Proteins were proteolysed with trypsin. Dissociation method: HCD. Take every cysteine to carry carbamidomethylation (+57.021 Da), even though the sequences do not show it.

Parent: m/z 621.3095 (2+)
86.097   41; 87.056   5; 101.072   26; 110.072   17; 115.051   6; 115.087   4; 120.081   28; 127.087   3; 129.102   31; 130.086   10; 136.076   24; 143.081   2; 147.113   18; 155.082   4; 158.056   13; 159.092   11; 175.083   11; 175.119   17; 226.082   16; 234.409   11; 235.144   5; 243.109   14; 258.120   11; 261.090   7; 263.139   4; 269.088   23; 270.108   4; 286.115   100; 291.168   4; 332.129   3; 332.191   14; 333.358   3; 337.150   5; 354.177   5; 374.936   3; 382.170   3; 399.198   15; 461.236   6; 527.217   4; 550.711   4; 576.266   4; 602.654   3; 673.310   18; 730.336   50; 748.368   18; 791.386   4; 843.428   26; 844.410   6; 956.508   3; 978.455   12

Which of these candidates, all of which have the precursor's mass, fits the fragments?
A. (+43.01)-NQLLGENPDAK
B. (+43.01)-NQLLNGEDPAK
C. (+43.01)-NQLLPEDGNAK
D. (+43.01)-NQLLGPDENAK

D

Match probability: 99%
What each peak is: 86.097 is immonium L/I, 87.056 is immonium N, 101.072 is immonium Q, 127.087 is internal GP-CO, 129.102 is y1-H2O, 130.086 is y1-NH3, 147.113 is y1, 155.082 is internal GP, 158.056 is b1, 258.120 is a2, 269.088 is b2-NH3, 270.108 is internal GPD, 286.115 is b2, 332.191 is y3, 382.170 is b3-NH3, 399.198 is b3, 461.236 is y4, 576.266 is y5, 673.310 is y6, 730.336 is y7, 843.428 is y8, 956.508 is y9